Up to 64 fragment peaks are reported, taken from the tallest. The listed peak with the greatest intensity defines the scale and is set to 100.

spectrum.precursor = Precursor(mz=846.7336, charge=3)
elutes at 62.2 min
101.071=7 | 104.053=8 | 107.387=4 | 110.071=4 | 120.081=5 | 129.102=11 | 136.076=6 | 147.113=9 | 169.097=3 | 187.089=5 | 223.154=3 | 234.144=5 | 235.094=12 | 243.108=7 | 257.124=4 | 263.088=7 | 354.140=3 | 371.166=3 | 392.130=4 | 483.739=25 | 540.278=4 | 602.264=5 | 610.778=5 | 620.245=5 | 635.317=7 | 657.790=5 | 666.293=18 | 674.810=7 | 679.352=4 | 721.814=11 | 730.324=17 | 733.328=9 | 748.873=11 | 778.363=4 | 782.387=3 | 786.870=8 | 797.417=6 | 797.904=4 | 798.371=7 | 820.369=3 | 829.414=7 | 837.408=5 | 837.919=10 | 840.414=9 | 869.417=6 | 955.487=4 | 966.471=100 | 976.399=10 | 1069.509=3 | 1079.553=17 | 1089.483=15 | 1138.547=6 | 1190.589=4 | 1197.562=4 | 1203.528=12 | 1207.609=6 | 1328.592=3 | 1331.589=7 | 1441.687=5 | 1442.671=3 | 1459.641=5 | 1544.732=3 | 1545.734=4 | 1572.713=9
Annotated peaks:
| m/z | ion |
|---|---|
| 147.113 | y1 +K |
| 234.144 | y2 +S |
| 635.317 | y5 +C[+57.0215]QI |
| 798.371 | y6 +Y |
| 869.417 | y7 +A |
| 966.471 | y8 +P |
| 483.739 | y8 2+ |
| 1079.553 | y9 +L |
| 540.278 | y9 2+ |
| 1207.609 | y10 +Q |
| 1138.547 | y19 2+ |
| 263.088 | b2 +MM |
| 392.130 | b3 +E |
| 976.399 | b8 |
| 1089.483 | b9 +L |
| 1203.528 | b10 +N |
| 602.264 | b10 2+ |
| 1331.589 | b11 +Q |
| 666.293 | b11 2+ |
| 1459.641 | b12 +Q |
| 730.324 | b12 2+ |
| 1572.713 | b13 +L |
| 786.870 | b13 2+ |
| 129.102 | y1-H2O |
| 1190.589 | y10-NH3 |
| 837.408 | y14-H2O 2+ |
| 837.919 | y14-NH3 2+ |
| 721.814 | b12-NH3 2+ |
| 235.094 | a2 |
| 1544.732 | a13 |
| 169.097 | internal PA |
| 243.108 | internal NQ |
| 257.124 | internal QQ |
| 371.166 | internal NQQ |
| 620.245 | internal PAYC[+57.0215]Q |
| 733.328 | internal PAYC[+57.0215]QI |
| 101.071 | imm(Q) |
| 104.053 | imm(M) |
| 136.076 | imm(Y) |
| 1545.734 | a13 iso1 |
Proposed peptide: MMEANRNELNQQLPAYC[+57.0215]QISK
Posterior probability: 99%
PTMs: carbamidomethylation on C17
Chemical formula: C105H172N32O35S3
Mass error: -1.4 ppm
Bond coverage: 13 of 20
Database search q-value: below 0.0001
Neutral mass: 2537.179 Da
Order not shown by the fragments: A4-E8, C17-I19

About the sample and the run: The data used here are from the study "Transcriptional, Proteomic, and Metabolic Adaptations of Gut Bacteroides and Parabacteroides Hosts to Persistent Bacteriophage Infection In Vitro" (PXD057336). Digest: trypsin. MS2 spectra: HCD, acquired on Orbitrap Exploris 480.